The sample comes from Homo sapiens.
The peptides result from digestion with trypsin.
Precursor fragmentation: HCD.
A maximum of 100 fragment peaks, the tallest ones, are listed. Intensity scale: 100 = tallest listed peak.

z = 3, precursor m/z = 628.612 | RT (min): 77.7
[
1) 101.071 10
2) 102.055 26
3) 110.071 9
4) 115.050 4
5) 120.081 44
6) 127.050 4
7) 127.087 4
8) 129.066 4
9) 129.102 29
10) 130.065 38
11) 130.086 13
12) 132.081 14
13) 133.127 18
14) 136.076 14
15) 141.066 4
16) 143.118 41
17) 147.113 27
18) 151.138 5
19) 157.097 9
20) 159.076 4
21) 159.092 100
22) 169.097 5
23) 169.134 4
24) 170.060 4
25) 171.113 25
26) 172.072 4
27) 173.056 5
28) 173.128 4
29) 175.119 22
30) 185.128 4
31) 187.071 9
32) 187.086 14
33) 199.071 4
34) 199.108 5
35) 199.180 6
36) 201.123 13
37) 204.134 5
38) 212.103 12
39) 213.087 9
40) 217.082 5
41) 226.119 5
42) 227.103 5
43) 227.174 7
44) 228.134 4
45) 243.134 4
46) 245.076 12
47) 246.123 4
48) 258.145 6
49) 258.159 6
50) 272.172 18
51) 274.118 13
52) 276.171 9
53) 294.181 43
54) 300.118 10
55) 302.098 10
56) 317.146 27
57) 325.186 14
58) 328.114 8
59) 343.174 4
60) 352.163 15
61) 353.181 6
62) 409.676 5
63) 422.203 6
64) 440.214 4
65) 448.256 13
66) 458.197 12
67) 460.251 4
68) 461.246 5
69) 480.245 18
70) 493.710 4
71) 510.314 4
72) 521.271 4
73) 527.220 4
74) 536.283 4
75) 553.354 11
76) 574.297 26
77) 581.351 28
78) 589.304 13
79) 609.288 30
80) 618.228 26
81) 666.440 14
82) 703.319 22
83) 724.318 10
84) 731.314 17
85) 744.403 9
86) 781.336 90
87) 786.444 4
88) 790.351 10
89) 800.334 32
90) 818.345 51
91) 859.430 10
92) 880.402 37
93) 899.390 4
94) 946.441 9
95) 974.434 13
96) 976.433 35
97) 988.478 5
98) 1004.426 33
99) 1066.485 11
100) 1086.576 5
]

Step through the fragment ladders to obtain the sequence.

Precursor m/z = 628.612, charge = 3+, neutral mass = 1882.814 Da.

With water plus a proton (19.018) as the starting point, the y ladder from the C-terminus reads:
y1 147.113: +128.095 = K
y2 294.181: +147.068 = F
y? 480.245: +186.064 = a gap that may be W, or A + D, or E + G (this step gives no order)
y? 609.288: +129.043 = E
y? 724.318: +115.030 = D
y? 781.336: +57.018 = G
y? 880.402: +99.066 = V
y? 1066.485: +186.083 = W
Last y ion to MH+: 817.34 = an unresolved gap

b series, N-terminal residue first, counted from a proton (1.007):
b? 187.071: +186.064 = a gap that may be W, or A + D, or E + G (this step gives no order)
b? 343.174: +156.103 = R
b? 458.197: +115.023 = D
b? 618.228: +160.031 = C(+57.02)
b? 731.314: +113.086 = L/I
b? 818.345: +87.031 = S
b? 1004.426: +186.081 = W

These singly charged ions give only part of the sequence: <gap 186.064>RDC(cam)LSWVGDE<gap 186.064>FK. L = Leu or Ile.

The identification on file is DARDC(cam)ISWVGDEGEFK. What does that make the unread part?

DA accounts for the 186.064 gap (calc. 186.064).
GE accounts for the 186.064 gap (calc. 186.064).
Total: 1882.816 Da calculated, 1882.814 Da from the precursor.

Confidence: 0.99
Fragment ions: 102.055 imm. E, 120.081 imm. F, 129.102 y1-H2O, 130.086 y1-NH3, 147.113 y1, 157.097 VG internal, 159.076 a2, 159.092 imm. W, 173.056 GD internal, 173.128 IS-CO internal, 187.071 b2, 201.123 IS internal, 217.082 DE-CO internal, 245.076 DE internal, 246.123 SW-CO internal, 274.118 SW internal, 276.171 y2-H2O, 294.181 y2, 302.098 GDE internal, 343.174 b3, 409.676 b7^2, 458.197 b4, 480.245 y4, 493.710 b8-H2O^2, 609.288 y5, 618.228 b5, 703.319 a6, 724.318 y6, 731.314 b6, 781.336 y7, 790.351 a7, 800.334 b7-H2O, 818.345 b7, 880.402 y8, 976.433 a8, 1004.426 b8, 1066.485 y9